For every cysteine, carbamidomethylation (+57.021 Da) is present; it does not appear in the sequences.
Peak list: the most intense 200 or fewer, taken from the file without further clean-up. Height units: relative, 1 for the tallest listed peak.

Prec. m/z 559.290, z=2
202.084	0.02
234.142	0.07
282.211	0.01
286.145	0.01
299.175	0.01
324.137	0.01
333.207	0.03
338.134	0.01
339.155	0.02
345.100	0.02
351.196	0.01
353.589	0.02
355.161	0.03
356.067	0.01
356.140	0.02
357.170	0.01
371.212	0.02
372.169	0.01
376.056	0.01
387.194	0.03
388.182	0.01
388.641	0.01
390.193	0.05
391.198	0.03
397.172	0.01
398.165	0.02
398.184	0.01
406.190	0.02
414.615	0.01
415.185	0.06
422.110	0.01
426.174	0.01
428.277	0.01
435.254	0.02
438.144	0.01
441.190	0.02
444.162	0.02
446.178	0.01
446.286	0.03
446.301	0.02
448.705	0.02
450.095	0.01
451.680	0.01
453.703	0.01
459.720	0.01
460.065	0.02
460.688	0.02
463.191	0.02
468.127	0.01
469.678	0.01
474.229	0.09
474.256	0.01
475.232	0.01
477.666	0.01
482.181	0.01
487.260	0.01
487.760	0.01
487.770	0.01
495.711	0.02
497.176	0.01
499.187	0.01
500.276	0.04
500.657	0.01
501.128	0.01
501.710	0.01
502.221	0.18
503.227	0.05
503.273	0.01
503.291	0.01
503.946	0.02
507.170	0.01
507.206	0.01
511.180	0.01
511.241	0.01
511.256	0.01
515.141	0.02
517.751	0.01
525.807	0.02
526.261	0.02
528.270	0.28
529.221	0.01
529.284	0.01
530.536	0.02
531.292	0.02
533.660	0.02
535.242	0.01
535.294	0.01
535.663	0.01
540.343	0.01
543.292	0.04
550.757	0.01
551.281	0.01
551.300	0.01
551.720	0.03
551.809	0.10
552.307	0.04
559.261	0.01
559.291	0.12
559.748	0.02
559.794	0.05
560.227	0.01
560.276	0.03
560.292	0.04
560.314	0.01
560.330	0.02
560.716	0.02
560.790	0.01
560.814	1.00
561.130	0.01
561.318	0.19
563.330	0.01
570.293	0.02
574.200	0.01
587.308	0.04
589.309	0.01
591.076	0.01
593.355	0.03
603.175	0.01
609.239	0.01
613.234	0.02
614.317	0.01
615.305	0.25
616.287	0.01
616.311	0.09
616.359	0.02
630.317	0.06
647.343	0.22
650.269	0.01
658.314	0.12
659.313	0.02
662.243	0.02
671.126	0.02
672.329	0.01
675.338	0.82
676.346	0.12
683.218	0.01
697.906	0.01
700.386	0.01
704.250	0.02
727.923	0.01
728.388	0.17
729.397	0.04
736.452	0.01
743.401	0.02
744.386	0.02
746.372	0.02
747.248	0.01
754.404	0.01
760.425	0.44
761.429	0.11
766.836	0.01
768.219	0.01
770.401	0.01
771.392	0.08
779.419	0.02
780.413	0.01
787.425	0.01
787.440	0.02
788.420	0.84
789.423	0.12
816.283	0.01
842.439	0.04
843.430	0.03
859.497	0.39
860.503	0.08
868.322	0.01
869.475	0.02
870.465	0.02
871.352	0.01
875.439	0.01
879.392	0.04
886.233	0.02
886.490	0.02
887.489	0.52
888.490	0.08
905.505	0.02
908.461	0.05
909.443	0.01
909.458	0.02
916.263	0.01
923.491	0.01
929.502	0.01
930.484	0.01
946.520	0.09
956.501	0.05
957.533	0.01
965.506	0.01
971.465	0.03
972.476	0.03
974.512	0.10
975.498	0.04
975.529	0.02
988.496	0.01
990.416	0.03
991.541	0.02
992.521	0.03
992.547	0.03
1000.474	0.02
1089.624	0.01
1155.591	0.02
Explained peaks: none made
Proposed peptides: no confident match
Precursor neutral mass: 1116.565 Da

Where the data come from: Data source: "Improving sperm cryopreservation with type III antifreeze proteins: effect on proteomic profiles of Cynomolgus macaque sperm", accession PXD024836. Sample details: organism: Macaca fascicularis; material: sperm. Peptides were produced with trypsin as the protease. The instrument in this experiment was timsTOF Pro.